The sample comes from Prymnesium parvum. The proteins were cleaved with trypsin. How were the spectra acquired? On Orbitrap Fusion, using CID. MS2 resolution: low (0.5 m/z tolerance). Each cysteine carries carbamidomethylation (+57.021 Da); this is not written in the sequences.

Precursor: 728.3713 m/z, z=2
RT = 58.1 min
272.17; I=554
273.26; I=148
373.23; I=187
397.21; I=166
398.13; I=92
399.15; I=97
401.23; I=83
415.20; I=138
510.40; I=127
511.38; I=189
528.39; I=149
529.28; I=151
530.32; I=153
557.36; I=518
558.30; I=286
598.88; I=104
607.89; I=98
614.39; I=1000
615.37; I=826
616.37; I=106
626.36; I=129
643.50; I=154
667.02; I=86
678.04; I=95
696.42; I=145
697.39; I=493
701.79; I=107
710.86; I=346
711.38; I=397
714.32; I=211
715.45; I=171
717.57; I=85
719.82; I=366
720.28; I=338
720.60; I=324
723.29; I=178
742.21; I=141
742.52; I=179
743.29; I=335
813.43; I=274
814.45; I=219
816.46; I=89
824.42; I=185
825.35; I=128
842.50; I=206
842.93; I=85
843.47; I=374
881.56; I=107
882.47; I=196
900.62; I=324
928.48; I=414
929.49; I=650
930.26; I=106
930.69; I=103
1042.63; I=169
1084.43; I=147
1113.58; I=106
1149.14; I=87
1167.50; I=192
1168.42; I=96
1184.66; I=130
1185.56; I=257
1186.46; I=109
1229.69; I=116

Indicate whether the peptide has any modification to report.
No, none to report.

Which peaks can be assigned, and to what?
y2+	272.17
y3+	373.23
b4-H2O+	397.21
b4+	415.20
b5-H2O+	510.40
b5+	528.39
y5+	557.36
y6+	614.39
b7-H2O+	696.42
b7+	714.32
p-H2O++	719.82
y7+	742.52
y8+	813.43
b8-H2O+	824.42
b8+	842.50
b9-NH3+	882.47
y9+	928.48
b12-NH3+	1167.50
b12-NH3+ isotope	1168.42
b12+	1184.66

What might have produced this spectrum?
ELTALDAQGPSTPR
Probability: 0.99

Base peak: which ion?
m/z 614.39 is labelled y6+, which refers to the last 6 residues (GPSTPR), charge 1+.

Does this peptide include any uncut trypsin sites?
The peptide contains none.

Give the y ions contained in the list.
y2, y3, y5, y6, y7, y8 and y9.

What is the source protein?
Ribosome biogenesis protein NOP53 (AB1Y20_013265, A0AB34IL11), residues 255 to 268.